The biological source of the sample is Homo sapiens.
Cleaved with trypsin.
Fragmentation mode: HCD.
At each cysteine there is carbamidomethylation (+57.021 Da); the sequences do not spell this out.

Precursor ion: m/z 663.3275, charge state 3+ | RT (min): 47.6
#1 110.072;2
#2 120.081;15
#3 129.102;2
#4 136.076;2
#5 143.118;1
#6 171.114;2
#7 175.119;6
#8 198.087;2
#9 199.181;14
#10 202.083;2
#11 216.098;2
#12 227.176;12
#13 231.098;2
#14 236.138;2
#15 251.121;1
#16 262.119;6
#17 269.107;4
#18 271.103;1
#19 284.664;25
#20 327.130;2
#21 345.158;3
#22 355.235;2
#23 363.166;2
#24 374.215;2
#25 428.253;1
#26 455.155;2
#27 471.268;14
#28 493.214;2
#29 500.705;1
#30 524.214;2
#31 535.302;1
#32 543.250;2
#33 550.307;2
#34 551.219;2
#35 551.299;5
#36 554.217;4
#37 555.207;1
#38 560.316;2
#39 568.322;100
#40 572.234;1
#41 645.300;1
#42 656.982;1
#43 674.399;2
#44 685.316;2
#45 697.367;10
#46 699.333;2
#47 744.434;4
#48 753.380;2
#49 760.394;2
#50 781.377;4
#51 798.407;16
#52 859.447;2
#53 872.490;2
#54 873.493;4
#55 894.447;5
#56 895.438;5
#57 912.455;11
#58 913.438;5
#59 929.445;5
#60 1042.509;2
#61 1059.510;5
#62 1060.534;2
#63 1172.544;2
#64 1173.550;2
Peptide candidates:
1) LLQDNN[Deamidated]VMFNTEPPAGAR | toss-up
2) LLQDN[Deamidated]NVMFNTEPPAGAR | toss-up
Taxon: Homo sapiens
Matched peaks (first sequence): imm(F) (120.081), y1 (175.119), int NT-H2O (198.087), a2 (199.181), int NT (216.098), b2 (227.176), int TE (231.098), y5++ (236.138), int FN (262.119), y6++ (284.664), int FNT-H2O (345.158), b3 (355.235), int FNT (363.166), y4 (374.215), y5 (471.268), int N[Deamidated]VMF (493.214), y6-NH3 (551.299), y6 (568.322), y7 (697.367), b6 (699.333), b7-NH3 (781.377), b7 (798.407), y9-H2O (894.447), y9 (912.455), b8 (929.445), b10-H2O (1172.544)